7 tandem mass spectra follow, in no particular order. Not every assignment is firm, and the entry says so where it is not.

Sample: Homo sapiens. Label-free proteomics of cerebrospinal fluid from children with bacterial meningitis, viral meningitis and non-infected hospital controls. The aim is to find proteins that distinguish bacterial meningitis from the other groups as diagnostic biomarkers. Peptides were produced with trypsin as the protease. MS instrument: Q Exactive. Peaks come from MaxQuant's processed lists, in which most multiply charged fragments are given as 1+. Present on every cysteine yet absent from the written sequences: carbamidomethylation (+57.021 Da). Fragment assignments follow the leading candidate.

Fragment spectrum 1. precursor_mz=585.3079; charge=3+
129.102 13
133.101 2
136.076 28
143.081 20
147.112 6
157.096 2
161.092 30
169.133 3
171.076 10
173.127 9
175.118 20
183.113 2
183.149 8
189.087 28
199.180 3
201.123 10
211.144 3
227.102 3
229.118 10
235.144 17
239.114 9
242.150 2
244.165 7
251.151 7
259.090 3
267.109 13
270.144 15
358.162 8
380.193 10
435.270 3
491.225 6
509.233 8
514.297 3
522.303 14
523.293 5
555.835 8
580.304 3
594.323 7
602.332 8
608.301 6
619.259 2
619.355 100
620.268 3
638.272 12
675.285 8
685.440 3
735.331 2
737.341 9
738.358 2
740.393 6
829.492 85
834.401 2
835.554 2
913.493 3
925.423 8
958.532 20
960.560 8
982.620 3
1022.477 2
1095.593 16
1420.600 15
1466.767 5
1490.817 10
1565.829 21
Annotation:
m/z 175.118: y1+
m/z 435.270: y3+
m/z 522.303: y4+
m/z 619.355: y5+
m/z 829.492: y7+
m/z 958.532: y8+
m/z 1095.593: y9+
m/z 1466.767: y12+
m/z 1565.829: y13+
m/z 189.087: b2+
m/z 925.423: b8+
m/z 1022.477: b9+
m/z 602.332: y5-NH3+
m/z 171.076: b2-H2O+
m/z 270.144: b3-H2O+
m/z 161.092: a2+
m/z 173.127: internal TV-CO
m/z 183.113: internal TV-H2O
m/z 183.149: internal PI-CO
m/z 201.123: internal TV
m/z 211.144: internal PI
m/z 227.102: internal EP
m/z 229.118: internal VE
m/z 239.114: internal HE-CO
m/z 251.151: internal LH
m/z 259.090: internal EE
m/z 267.109: internal HE
m/z 358.162: internal VEE
m/z 380.193: internal ELH
m/z 509.233: internal EELH
Peptide matches:
* STVEELHEPIPSLFR, 99%

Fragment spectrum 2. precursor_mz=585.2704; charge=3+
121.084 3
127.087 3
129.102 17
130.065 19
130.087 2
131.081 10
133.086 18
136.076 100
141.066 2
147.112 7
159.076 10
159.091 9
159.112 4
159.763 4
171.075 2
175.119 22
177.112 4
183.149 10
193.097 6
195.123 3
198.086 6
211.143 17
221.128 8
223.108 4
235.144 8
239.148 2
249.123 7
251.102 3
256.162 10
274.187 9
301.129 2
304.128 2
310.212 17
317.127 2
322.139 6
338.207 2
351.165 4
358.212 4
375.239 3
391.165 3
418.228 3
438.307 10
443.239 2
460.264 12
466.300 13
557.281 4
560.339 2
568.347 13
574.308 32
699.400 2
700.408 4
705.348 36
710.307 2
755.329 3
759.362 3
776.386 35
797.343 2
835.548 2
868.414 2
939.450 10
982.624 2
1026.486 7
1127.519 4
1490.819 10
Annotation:
m/z 175.119: y1+
m/z 274.187: y2+
m/z 460.264: y3+
m/z 574.308: y4+
m/z 705.348: y5+
m/z 776.386: y6+
m/z 939.450: y7+
m/z 1026.486: y8+
m/z 1127.519: y9+
m/z 159.076: b2+
m/z 443.239: y3-NH3+
m/z 557.281: y4-NH3+
m/z 759.362: y6-NH3+
m/z 141.066: b2-H2O+
m/z 198.086: b3-H2O+
m/z 710.307: b7-H2O+
m/z 797.343: b8-H2O+
m/z 131.081: a2+
m/z 221.128: internal TF-CO
m/z 223.108: internal SY-CO
m/z 249.123: internal TF
m/z 251.102: internal SY
m/z 301.129: internal NW
m/z 304.128: internal GYT-H2O
m/z 317.127: internal AMN
m/z 322.139: internal GYT
m/z 136.076: immonium Y
m/z 159.091: immonium W
Peptide matches:
* ASGYTFTSYAMNWVR, 99%

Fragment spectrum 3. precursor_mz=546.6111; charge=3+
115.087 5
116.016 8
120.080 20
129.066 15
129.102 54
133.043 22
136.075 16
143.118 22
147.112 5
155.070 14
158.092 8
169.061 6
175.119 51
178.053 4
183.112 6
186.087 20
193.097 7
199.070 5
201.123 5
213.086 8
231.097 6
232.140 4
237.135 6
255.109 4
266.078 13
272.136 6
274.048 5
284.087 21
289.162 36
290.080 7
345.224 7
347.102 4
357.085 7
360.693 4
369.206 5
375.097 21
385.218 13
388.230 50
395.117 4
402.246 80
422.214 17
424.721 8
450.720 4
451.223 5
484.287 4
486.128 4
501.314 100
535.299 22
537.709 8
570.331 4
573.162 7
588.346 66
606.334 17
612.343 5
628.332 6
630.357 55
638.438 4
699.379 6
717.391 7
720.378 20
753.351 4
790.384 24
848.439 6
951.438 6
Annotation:
m/z 175.119: y1+
m/z 345.224: y3+
m/z 402.246: y4+
m/z 501.314: y5+
m/z 630.357: y6+
m/z 790.384: y7+
m/z 186.087: b2+
m/z 422.214: b4+
m/z 535.299: b5+
m/z 606.334: b6+
m/z 720.378: b7+
m/z 360.693: b7++
m/z 848.439: b8+
m/z 424.721: b8++
m/z 385.218: y4-NH3+
m/z 484.287: y5-NH3+
m/z 612.343: y6-H2O+
m/z 450.720: y8-H2O++
m/z 169.061: b2-NH3+
m/z 158.092: a2+
m/z 237.135: internal VH
m/z 290.080: internal CE
m/z 133.043: immonium C(cam)
m/z 451.223: y8-H2O++ M+1
Peptide matches:
* GQVHIANQCEVGGLR, 99%

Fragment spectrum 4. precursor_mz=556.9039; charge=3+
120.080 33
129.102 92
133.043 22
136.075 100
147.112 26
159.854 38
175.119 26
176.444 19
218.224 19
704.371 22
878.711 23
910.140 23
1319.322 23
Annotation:
m/z 175.119: y1+
Peptide matches:
* GAAAPEEEDEEPGDPR, 60%
* something unlisted, 40%

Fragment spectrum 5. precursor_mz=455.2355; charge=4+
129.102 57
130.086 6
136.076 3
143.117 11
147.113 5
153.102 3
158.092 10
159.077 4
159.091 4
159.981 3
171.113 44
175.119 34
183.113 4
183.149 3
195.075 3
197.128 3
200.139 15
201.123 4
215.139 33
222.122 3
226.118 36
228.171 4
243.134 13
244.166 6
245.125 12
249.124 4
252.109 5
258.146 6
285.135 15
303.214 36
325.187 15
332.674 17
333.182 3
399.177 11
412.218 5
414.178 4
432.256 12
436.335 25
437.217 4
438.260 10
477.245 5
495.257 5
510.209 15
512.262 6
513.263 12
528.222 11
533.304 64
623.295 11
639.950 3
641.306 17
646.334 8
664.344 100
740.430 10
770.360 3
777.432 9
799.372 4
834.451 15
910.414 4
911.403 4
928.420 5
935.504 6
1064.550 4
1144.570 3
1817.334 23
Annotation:
m/z 175.119: y1+
m/z 303.214: y2+
m/z 432.256: y3+
m/z 533.304: y4+
m/z 664.344: y5+
m/z 332.674: y5++
m/z 222.122: y5+++
m/z 777.432: y6+
m/z 834.451: y7+
m/z 935.504: y8+
m/z 1064.550: y9+
m/z 646.334: y11++
m/z 243.134: b2+
m/z 641.306: b5+
m/z 158.092: y1-NH3+
m/z 258.146: y4-H2O++
m/z 623.295: b5-H2O+
m/z 215.139: a2+
m/z 143.117: internal GI-CO
m/z 159.077: internal TG
m/z 171.113: internal GI
m/z 252.109: internal HN
m/z 285.135: internal FH
m/z 399.177: internal FHN
m/z 414.178: internal EFH
m/z 512.262: internal FHNI
m/z 528.222: internal EFHN
Peptide matches:
* LEFHNIETGIMTEKR, 99%

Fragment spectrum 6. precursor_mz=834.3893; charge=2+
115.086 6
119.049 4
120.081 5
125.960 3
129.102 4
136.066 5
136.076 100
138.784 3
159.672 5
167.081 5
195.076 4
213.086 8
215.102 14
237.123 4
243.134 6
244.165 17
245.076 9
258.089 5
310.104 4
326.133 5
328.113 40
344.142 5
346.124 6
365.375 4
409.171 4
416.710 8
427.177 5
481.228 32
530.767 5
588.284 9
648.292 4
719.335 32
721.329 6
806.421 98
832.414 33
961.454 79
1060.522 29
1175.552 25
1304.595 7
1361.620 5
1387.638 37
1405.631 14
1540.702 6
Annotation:
m/z 806.421: y7+
m/z 961.454: b9+
m/z 481.228: b9++
m/z 1361.620: b13+
m/z 129.102: y1-H2O+
Peptide matches:
* KGNCEVSSVEGTLCK, 60%
* something unlisted, 40%

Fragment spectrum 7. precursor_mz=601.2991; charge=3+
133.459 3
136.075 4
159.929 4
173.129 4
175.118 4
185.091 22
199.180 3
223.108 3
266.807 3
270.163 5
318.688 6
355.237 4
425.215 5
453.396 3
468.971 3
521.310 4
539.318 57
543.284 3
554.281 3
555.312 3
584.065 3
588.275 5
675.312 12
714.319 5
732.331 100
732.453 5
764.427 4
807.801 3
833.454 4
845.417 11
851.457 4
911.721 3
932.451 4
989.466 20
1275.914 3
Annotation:
m/z 175.118: y1+
m/z 732.331: y13++
m/z 539.318: b5+
m/z 270.163: b5++
m/z 521.310: b5-H2O+
Peptide matches:
* (pyro)-QVKSLAESIDDALNCR, 50%
* something unlisted, 50%